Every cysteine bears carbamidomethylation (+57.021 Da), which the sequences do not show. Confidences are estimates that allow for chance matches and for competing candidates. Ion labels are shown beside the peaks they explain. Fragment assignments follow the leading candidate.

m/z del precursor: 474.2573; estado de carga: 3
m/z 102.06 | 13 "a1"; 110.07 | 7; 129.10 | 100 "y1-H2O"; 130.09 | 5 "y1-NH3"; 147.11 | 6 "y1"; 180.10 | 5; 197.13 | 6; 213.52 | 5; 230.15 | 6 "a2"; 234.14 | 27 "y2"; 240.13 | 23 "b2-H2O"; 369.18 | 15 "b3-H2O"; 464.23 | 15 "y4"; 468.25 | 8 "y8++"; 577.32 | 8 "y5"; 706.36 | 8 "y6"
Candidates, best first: {"EKEVTKELTESK": "near certain, 99%"}
Mods: none; Matched intensity: 91%; Bonds covered: 6 of 11; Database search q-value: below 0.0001; Residues whose order the peaks leave open: E1-V4, T5-K6, T9-E10

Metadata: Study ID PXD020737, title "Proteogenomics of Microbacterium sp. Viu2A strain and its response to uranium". Sample from Microbacterium sp. The sample: strain: Viu2A. The enzyme used for digestion was trypsin. The spectra were recorded on Q Exactive HF.